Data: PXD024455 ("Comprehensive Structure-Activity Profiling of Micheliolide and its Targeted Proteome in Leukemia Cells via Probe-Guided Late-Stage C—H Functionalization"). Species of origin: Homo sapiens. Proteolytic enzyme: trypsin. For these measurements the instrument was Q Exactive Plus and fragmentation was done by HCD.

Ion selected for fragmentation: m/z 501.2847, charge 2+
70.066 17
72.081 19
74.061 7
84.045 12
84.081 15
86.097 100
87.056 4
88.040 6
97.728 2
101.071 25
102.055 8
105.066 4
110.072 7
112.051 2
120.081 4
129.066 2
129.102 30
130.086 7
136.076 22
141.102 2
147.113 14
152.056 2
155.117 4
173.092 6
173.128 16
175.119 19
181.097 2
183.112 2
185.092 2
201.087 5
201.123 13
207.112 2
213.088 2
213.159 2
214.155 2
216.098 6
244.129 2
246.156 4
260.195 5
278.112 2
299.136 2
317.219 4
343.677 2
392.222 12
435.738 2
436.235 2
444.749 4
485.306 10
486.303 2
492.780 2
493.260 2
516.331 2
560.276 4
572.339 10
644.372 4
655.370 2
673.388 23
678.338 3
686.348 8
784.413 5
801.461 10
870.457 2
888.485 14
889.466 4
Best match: LSQTSPAGLK
Confidence: 0.99
Monoisotopic mass: 1000.5553 Da; Precursor error: -0.5 ppm; Explained intensity: 69%; Backbone bonds with an ion: 8 of 9; From protein: Integrator complex subunit 5 (INTS5, Q6P9B9); Residues: 677-686; Species: Homo sapiens; Observed mass: 1000.555 Da
Explained peaks: 70.07: imm(P) | 74.06: imm(T) | 84.05: imm(Q-NH3) | 84.08: imm(K-NH3) | 86.10: imm(L/I) | 101.07: imm(Q) | 129.07: AG internal | 129.10: y1-H2O+ | 130.09: y1-NH3+ | 147.11: y1+ | 173.13: a2+ | 183.11: b2-H2O+ | 185.09: SP internal | 201.12: b2+ | 216.10: SQ internal | 260.20: y2+ | 317.22: y3+ | 392.22: y8-H2O++ | 435.74: y9-H2O++ | 436.24: y9-NH3++ | 444.75: y9++ | 485.31: y5+ | 492.78: prec-NH3++ | 572.34: y6+ | 655.37: y7-H2O+ | 673.39: y7+ | 784.41: y8-NH3+ | 801.46: y8+ | 870.46: y9-H2O+ | 888.49: y9+